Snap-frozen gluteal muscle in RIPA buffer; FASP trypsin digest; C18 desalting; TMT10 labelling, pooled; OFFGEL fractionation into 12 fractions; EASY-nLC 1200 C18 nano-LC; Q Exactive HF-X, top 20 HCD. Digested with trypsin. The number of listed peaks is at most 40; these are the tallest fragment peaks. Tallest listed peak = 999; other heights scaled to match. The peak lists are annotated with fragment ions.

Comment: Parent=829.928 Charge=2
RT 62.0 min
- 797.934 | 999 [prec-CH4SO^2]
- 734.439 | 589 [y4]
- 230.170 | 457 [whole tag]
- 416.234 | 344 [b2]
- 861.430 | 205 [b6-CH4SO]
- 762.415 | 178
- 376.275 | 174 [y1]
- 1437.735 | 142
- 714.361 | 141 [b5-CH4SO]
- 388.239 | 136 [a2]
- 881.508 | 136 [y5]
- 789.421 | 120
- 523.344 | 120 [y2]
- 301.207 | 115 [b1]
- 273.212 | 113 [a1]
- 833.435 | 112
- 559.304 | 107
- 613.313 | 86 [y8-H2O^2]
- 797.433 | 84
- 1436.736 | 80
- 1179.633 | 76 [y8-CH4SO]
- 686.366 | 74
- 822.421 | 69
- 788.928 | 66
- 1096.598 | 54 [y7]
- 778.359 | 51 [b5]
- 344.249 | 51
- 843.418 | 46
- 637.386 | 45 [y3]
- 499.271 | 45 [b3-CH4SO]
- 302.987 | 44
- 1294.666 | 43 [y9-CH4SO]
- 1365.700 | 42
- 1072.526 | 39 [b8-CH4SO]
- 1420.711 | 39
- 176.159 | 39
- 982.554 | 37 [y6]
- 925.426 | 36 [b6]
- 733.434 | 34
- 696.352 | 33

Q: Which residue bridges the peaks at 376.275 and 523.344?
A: The interval measures 147.069 and matches phenylalanine (F), residue mass 147.068.

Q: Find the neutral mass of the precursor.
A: Taking the proton mass 1.00728 off the m/z and then multiplying by 2 gives 1657.841 Da.

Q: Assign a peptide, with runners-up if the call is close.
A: (tmt)-ADM(ox)NTFPNFK(tmt)
Assignment confidence: 99%
Alternatives: none

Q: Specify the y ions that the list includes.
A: y1, y2, y3, y4, y5, y6 and y7.